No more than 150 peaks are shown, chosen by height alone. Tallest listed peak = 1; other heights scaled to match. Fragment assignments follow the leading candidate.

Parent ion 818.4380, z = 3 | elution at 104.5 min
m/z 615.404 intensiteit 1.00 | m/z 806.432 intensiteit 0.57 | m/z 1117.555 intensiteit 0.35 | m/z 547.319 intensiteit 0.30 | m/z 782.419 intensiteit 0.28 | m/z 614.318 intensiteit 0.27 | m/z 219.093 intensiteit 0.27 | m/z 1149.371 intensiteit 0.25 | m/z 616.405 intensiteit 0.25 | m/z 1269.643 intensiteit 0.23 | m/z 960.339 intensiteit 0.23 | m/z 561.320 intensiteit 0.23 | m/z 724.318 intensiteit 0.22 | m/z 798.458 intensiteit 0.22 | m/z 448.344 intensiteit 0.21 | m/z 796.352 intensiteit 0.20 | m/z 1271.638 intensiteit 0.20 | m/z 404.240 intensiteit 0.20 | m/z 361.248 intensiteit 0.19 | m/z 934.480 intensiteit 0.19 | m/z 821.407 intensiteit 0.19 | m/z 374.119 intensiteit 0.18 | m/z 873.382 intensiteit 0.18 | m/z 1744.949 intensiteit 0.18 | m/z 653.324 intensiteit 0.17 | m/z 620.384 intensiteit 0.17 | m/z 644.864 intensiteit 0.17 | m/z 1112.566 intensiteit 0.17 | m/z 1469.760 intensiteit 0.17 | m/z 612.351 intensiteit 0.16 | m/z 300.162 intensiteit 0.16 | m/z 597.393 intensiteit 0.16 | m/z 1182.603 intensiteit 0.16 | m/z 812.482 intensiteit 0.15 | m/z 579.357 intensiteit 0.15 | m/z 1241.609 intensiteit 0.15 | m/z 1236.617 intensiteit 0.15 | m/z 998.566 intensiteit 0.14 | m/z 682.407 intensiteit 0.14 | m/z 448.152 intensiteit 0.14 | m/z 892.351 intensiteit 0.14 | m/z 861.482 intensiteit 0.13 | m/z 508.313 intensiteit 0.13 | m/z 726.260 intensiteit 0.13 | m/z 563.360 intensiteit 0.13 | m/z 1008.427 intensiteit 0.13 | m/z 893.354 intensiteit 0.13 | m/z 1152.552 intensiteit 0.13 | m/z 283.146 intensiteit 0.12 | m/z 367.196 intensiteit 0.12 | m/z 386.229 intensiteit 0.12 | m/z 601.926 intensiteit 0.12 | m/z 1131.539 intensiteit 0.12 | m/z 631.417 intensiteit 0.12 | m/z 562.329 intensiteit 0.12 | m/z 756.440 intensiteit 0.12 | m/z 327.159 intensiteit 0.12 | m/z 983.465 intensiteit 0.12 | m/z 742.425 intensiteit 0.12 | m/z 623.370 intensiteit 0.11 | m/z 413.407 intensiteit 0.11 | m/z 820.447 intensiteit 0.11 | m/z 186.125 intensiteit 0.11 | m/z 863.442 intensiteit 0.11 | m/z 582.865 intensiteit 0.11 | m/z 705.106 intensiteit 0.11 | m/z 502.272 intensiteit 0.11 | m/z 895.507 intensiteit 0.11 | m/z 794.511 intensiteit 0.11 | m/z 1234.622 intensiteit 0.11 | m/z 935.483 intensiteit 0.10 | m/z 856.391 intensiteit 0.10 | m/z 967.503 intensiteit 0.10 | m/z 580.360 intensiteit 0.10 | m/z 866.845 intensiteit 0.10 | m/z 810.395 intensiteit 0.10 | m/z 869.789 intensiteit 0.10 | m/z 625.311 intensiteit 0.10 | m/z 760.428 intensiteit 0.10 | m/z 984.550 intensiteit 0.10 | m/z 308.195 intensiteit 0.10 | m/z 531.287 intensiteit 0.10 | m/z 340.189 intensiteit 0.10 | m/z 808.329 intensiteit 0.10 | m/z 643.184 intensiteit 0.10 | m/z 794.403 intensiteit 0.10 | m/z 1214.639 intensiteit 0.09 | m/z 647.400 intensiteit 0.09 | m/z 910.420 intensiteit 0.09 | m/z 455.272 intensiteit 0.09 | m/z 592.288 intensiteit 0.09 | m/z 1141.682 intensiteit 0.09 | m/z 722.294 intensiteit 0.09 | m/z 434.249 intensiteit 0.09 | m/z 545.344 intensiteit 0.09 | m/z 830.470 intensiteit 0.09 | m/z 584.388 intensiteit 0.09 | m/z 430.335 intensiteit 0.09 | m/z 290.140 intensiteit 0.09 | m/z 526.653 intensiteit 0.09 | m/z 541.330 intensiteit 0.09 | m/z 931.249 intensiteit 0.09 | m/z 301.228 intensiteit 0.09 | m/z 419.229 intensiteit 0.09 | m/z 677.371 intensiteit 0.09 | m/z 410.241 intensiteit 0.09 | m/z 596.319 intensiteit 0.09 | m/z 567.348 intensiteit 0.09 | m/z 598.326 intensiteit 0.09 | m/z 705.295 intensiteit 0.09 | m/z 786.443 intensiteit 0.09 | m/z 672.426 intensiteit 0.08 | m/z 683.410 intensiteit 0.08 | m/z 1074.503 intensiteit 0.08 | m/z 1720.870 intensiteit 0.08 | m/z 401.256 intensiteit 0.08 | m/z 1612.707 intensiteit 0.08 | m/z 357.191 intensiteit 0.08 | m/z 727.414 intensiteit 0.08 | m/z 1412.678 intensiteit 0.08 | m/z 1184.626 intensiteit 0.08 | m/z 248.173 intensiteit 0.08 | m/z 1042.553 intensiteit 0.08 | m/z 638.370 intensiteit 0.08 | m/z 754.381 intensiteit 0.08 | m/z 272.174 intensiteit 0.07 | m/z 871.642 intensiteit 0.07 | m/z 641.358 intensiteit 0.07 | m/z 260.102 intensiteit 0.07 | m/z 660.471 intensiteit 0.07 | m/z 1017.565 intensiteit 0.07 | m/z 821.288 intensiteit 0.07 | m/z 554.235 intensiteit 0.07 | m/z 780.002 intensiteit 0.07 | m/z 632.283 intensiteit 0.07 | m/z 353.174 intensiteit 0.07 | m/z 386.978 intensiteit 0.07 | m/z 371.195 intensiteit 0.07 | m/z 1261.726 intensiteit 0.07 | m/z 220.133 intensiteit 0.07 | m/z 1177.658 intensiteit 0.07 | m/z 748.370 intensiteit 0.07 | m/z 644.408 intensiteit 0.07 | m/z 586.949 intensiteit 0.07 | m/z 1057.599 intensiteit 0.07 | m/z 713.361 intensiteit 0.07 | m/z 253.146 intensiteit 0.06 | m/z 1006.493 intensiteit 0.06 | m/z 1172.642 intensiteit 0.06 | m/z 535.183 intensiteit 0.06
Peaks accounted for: 361.248 y3, 547.319 y4, 806.432 y6, 934.480 y7, 1182.603 y9, 1269.643 y10, 1469.760 y12, 984.550 b10, 782.419 b8-H2O, 895.507 b9-H2O, 935.483 y7 M+1
Peptide matches:
- SVWIGGSILASLSTFQQMWITK	highly likely, 85%
Modified residues: none; Molecular formula: C114H177N27O31S; Theoretical neutral mass: 2452.2825 Da; Precursor mass error: +4.0 ppm; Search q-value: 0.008; Termini: one end was not made by the enzyme; Order taken from the database: S1-A10, S11-L12, T14-F15, Q17-M18, I20-K22

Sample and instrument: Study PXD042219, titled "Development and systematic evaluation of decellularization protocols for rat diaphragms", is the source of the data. Sample from Rattus norvegicus. The study compares decellularization protocols for rat diaphragms using 1% or 0.1% sodium dodecyl sulfate or 4% sodium deoxycholate, applied by orbital shaking or retrograde perfusion through the vena cava. Decellularized matrices were assessed by DNA quantification, biomechanics, histology, electron microscopy and proteomics. Enzymatic digestion was performed using trypsin. Spectra were acquired on impact II.